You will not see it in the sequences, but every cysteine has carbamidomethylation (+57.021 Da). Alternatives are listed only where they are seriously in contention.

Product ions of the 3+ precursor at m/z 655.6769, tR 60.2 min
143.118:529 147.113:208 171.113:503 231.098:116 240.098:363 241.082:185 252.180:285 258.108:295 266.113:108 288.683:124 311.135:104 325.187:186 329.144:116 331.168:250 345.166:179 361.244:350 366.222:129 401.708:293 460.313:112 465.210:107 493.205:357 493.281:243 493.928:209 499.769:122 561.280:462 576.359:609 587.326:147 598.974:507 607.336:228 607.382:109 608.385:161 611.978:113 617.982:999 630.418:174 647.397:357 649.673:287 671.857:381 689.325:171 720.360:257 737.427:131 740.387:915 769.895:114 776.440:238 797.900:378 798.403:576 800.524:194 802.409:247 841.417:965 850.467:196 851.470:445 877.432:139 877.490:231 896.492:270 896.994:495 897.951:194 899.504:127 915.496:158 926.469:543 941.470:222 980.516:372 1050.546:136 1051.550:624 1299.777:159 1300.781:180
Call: LGLSDHEIDRLELQNGR - firm
Mods: none; Cleavages seen: 9 of 16; Source protein: Tumor necrosis factor receptor superfamily member 1A (TNFRSF1A, P19438); Residues: 378-394; Measured neutral mass: 1964.009 Da; Residues the ladder does not order: I8-D9, R10-E12, L13-R17
Fragment matches: a_2+ = 143.118; b_2+ = 171.113; y_8++ = 493.281; y_14+++ = 561.280; y_5+ = 587.326; y_15+++ = 598.974; y_10++ = 607.336; y_16+++ = 617.982; precursor-H2O+++ = 649.673; y_11++ = 671.857; y_12++ = 740.387; y_13++ = 797.900; y_13++ iso1 = 798.403; y_14++ = 841.417; y_15++ = 897.951; y_16++ = 926.469

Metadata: The sample was sourced from Homo sapiens. SILAC-labelled A549 cells stimulated with TNF-alpha; tryptic digests enriched for phosphopeptides (TiO2) or diGly peptides (anti-K-GG, SCX fractions); FLAG-TNF receptor complex pull-downs separated by SDS-PAGE with in-gel digestion; LC-MS/MS on Q Exactive. Sample details: strain: A549; material: cells; treatment: TNF-alpha; extract: FLAG-TNF receptor complex pull-down, in-gel digestion; method: SILAC labelling; fraction: 6. Proteolysis: trypsin. Spectra were acquired by HCD fragmentation.